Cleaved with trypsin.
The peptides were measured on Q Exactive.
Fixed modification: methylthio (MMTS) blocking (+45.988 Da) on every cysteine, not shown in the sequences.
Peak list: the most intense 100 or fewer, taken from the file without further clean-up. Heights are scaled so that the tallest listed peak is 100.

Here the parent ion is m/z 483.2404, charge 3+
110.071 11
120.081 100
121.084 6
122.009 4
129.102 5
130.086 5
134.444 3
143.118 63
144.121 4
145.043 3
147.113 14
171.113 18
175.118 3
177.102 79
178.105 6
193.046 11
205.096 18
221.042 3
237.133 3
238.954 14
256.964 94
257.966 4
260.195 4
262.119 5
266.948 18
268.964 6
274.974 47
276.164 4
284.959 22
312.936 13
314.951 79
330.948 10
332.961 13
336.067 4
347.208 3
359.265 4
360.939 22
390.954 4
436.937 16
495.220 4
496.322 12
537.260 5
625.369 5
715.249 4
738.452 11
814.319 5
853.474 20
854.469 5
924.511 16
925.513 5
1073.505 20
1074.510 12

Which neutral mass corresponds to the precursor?
In daltons, 1446.699, from (m/z − 1.00728) × 3.

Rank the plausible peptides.
GFGICADLEHVLK
Certainty: 99%
Close rivals: n/a

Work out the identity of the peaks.
110.071 is immonium H; 120.081 is immonium F; 121.084 is immonium F iso1; 129.102 is y1-18; 130.086 is y1-17; 147.113 is y1; 177.102 is a2; 178.105 is a2 iso1; 205.096 is b2; 260.195 is y2; 262.119 is b3; 336.067 is int. CAD; 359.265 is y3; 495.220 is int. DLEH; 496.322 is y4; 537.260 is y9(2+); 625.369 is y5; 738.452 is y6; 853.474 is y7; 924.511 is y8; 925.513 is y8 iso1; 1073.505 is y9; 1074.510 is y9 iso1

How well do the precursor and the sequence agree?
The deviation from the calculated m/z of 483.2406 is -0.4 ppm.